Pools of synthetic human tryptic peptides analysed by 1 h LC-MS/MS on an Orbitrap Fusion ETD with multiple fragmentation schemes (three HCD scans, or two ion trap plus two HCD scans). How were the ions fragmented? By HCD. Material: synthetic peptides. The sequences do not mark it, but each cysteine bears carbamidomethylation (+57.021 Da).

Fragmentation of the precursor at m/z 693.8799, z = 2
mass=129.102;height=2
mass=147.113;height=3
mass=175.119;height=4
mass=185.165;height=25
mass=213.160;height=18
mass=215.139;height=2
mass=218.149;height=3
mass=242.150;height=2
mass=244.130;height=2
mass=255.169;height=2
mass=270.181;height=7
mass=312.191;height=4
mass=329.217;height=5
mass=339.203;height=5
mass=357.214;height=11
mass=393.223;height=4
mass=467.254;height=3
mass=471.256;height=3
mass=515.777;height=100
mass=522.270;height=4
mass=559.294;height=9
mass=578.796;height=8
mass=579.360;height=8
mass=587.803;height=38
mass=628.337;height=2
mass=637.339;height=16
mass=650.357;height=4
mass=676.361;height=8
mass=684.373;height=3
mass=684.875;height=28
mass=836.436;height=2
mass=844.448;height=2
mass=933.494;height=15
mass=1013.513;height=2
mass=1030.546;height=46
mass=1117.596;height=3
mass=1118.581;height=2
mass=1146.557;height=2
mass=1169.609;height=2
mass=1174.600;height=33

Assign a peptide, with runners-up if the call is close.
LVGSPPWKEAFR (confidence 0.99)

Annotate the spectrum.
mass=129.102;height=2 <n/a>
mass=147.113;height=3 <n/a>
mass=175.119;height=4 <y_1>
mass=185.165;height=25 <a_2>
mass=213.160;height=18 <b_2>
mass=215.139;height=2 <n/a>
mass=218.149;height=3 <n/a>
mass=242.150;height=2 <n/a>
mass=244.130;height=2 <internal VGS>
mass=255.169;height=2 <n/a>
mass=270.181;height=7 <b_3>
mass=312.191;height=4 <n/a>
mass=329.217;height=5 <a_4>
mass=339.203;height=5 <b_4-H2O>
mass=357.214;height=11 <b_4>
mass=393.223;height=4 <y_3>
mass=467.254;height=3 <y_7++>
mass=471.256;height=3 <n/a>
mass=515.777;height=100 <y_8++>
mass=522.270;height=4 <y_4>
mass=559.294;height=9 <y_9++>
mass=578.796;height=8 <y_10-H2O++>
mass=579.360;height=8 <n/a>
mass=587.803;height=38 <y_10++>
mass=628.337;height=2 <y_11-H2O++>
mass=637.339;height=16 <y_11++>
mass=650.357;height=4 <y_5>
mass=676.361;height=8 <n/a>
mass=684.373;height=3 <n/a>
mass=684.875;height=28 <precursor-H2O++>
mass=836.436;height=2 <y_6>
mass=844.448;height=2 <n/a>
mass=933.494;height=15 <y_7>
mass=1013.513;height=2 <y_8-NH3>
mass=1030.546;height=46 <y_8>
mass=1117.596;height=3 <n/a>
mass=1118.581;height=2 <n/a>
mass=1146.557;height=2 <n/a>
mass=1169.609;height=2 <n/a>
mass=1174.600;height=33 <y_10>